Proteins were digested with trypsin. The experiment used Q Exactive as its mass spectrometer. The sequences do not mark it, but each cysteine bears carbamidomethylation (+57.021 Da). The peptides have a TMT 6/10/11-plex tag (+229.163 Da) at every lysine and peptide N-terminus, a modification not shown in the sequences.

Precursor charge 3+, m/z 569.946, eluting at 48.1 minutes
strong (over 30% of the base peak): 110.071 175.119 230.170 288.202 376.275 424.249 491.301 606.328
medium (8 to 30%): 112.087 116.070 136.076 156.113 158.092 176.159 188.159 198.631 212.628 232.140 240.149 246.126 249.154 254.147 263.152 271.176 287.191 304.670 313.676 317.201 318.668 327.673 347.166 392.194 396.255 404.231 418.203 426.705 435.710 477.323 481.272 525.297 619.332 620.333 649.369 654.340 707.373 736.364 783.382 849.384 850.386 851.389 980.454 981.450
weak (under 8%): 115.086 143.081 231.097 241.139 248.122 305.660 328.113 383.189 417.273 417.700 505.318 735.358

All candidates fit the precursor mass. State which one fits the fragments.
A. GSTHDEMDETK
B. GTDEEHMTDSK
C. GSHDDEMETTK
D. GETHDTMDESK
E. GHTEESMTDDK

E
The counts of b and y ions that match are 3 for A, 2 for B, 3 for C, 6 for D and 14 for E.

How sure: 99%
Fragment ions: cleaved tag (230.170), y_1 (376.275), b_2 (424.249), H immonium (110.071), y_2 (491.301), y_3 (606.328), b_3-H2O 2+ (254.147), b_4-H2O 2+ (318.668), y_4 (707.373), b_6-H2O 2+ (426.705), b_4 2+ (327.673), b_1 (287.191), b_2 2+ (212.628), a_2 (396.255), b_5 2+ (392.194), b_3 2+ (263.152), b_4 (654.340), b_6 2+ (435.710), b_3 (525.297), b_5 (783.382), b_5-H2O 2+ (383.189), int. TE (231.097)